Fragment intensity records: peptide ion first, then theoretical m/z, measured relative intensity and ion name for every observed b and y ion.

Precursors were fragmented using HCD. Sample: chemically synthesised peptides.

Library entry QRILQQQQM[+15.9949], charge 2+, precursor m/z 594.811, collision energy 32
166.053	975	y1
285.167	286	b2
294.112	289	y2
320.200	100	b5²⁺
384.230	111	b6²⁺
398.251	137	b3
422.170	69	y3
448.259	110	b7²⁺
511.335	684	b4
639.394	999	b5
767.452	750	b6
895.511	815	b7
1023.569	374	b8

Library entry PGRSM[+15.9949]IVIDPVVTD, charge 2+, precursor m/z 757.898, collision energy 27
134.045	16	y1
235.092	514	y2
311.183	11	b3
334.161	195	y3
379.205	48	b7²⁺
433.229	7	y4
435.747	50	b8²⁺
493.260	618	b9²⁺
530.282	363	y5
541.787	543	b10²⁺
545.250	14	b5
591.321	999	b11²⁺
640.855	530	b12²⁺
645.309	53	y6
658.334	64	b6
691.379	213	b13²⁺
757.403	275	b7
758.393	499	y7
857.461	9	y8
870.487	305	b8
985.514	881	b9
1082.566	25	b10
1181.635	382	b11
1280.703	209	b12

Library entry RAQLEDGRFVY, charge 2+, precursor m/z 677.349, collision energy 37
182.081	146	y1
228.146	75	b2
281.150	82	y2
356.204	95	b3
463.744	583	b8²⁺
469.288	134	b4
537.278	148	b9²⁺
584.319	16	y4
586.812	98	b10²⁺
598.331	301	b5
641.341	999	y5
713.358	987	b6
756.367	127	y6
770.379	209	b7
885.410	107	y7
998.494	157	y8
1126.553	114	y9
1197.590	214	y10

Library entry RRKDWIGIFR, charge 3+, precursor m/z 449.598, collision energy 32
175.119	397	y1
221.156	57	b3²⁺
278.669	999	b4²⁺
322.187	41	y2
371.709	47	b5²⁺
435.271	31	y3
456.762	83	b7²⁺
492.293	483	y4
513.304	152	b8²⁺
556.331	32	b4
586.838	57	b9²⁺
595.843	51	y9²⁺
605.377	121	y5
791.456	611	y6
906.483	47	y7

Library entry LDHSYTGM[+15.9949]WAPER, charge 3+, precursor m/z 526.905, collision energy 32
175.119	200	y1
201.111	85	y3²⁺
229.118	15	b2
236.629	24	y4²⁺
304.162	39	y2
329.669	15	y5²⁺
366.177	49	b3
387.674	27	b7²⁺
401.214	999	y3
403.187	10	y6²⁺
453.209	43	b4
461.192	43	b8²⁺
472.251	422	y4
482.221	4	y8²⁺
554.232	15	b9²⁺
589.750	5	b10²⁺
616.273	26	b5
658.331	472	y5
717.320	45	b6
733.312	4	y12²⁺
774.342	174	b7
805.366	7	y6
862.388	9	y7
921.377	197	b8
1107.456	20	b9
1178.494	5	b10

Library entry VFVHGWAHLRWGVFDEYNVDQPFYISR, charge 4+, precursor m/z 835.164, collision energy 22
175.119	67	y1
262.151	149	y2
375.235	97	y3
391.713	487	y6²⁺
455.743	60	y7²⁺
538.298	94	y4
562.790	35	y9²⁺
619.812	41	y10²⁺
646.325	81	b16³⁺
685.367	132	y5
701.344	100	y11²⁺
738.694	400	b18³⁺
771.717	135	b19³⁺
773.415	90	b13²⁺
782.420	999	y6
797.409	56	b7
810.059	238	b20³⁺
847.749	113	y20³⁺
852.745	212	b21³⁺
904.463	144	b15²⁺
910.478	217	y7
968.984	205	b16²⁺
1025.505	504	y8
1050.516	168	b17²⁺
1107.537	394	b18²⁺
1124.573	72	y9
1214.585	75	b20²⁺
1238.616	67	y10
1278.614	103	b21²⁺